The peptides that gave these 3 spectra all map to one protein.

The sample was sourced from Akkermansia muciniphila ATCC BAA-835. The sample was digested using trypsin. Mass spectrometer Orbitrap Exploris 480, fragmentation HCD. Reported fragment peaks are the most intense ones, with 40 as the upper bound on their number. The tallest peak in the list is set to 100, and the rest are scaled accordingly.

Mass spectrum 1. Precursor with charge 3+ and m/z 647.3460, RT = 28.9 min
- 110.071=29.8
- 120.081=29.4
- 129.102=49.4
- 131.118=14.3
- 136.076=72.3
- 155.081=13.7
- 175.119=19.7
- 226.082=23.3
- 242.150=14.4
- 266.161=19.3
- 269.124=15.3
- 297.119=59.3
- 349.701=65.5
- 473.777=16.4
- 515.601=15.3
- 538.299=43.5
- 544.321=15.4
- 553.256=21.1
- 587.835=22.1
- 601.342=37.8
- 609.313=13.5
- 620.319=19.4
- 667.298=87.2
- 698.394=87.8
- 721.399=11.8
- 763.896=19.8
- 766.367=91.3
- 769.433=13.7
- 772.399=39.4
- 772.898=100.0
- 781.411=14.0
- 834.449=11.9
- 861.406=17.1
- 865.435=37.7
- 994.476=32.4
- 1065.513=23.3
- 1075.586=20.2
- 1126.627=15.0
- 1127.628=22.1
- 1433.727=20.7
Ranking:
- IQHKPGTLAEVVNCFQR 99%
Annotation: immonium H = 110.071 | immonium F = 120.081 | int(PG) = 155.081 | y1 = 175.119 | b2 = 242.150 | int(HK) = 266.161 | b9^2+ = 473.777 | b10^2+ = 538.299 | y4 = 553.256 | b11^2+ = 587.835 | y5 = 667.298 | y6 = 766.367 | y14-H2O^2+ = 772.399 | y14-NH3^2+ = 772.898 | y14^2+ = 781.411 | y7 = 865.435 | y8 = 994.476 | y9 = 1065.513 | b10 = 1075.586 | y13 = 1433.727
Likely co-fragmented peptide: ASLTIREQNLKDAVLYAPGNGVVR/4 at m/z 646.86, with y5 = 544.321 | y6 = 601.342 | y7 = 698.394 | y8 = 769.433 | b10 = 1126.627

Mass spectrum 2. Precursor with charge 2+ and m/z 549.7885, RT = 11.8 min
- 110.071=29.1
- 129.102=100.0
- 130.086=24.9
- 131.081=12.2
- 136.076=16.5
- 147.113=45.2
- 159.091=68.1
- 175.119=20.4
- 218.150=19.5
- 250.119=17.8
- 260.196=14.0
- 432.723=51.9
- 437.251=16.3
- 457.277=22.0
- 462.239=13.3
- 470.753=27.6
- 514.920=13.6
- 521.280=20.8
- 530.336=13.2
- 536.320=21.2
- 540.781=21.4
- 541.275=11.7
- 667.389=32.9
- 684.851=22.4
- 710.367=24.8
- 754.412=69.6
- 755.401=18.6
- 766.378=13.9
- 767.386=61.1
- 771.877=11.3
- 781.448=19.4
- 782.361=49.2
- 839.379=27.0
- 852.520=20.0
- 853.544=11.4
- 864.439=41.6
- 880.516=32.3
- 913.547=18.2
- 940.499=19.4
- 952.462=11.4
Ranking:
- GTWSHQAALK 99%
Annotation: immonium H = 110.071 | y1-H2O = 129.102 | y1-NH3 = 130.086 | a2 = 131.081 | y1 = 147.113 | immonium W = 159.091 | y2 = 260.196 | y8-NH3^2+ = 462.239 | y8^2+ = 470.753 | y9^2+ = 521.280 | precursor-H2O^2+ = 540.781 | precursor-NH3^2+ = 541.275 | y6 = 667.389 | b8 = 839.379 | y8 = 940.499 | b9 = 952.462

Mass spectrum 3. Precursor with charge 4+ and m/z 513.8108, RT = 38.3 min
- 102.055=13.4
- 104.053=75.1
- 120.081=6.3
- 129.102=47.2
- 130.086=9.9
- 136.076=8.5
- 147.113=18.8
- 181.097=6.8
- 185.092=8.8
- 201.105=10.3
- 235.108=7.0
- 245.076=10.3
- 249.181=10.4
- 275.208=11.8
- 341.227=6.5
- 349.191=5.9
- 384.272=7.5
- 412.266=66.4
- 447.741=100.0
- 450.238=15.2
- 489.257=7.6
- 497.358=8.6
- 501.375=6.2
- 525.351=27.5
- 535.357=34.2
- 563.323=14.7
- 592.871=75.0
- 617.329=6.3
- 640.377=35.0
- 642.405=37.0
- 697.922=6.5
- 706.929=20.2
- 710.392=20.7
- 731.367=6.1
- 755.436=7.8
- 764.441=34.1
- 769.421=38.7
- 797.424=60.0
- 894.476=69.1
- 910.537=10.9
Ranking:
- ARLAIDEVDARIVELLKK 99%
Annotation: immonium E = 102.055 | y1-H2O = 129.102 | y1-NH3 = 130.086 | y1 = 147.113 | int(DE) = 245.076 | y2 = 275.208 | b3 = 341.227 | a4 = 384.272 | b4 = 412.266 | a5 = 497.358 | y4 = 501.375 | b5 = 525.351 | y9^2+ = 535.357 | y10^2+ = 592.871 | b6 = 640.377 | y11^2+ = 642.405 | y12-H2O^2+ = 697.922 | y12^2+ = 706.929 | y13-H2O^2+ = 755.436 | y13^2+ = 764.441 | b7 = 769.421

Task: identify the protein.
Bifunctional chorismate mutase/prephenate dehydratase (Amuc_0009, B2UL67).

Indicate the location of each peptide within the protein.
ARLAIDEVDARIVELLKK (34-51), GTWSHQAALK (123-132), IQHKPGTLAEVVNCFQR (308-324).

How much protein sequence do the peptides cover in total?
Covered residues: 45/385 (12%).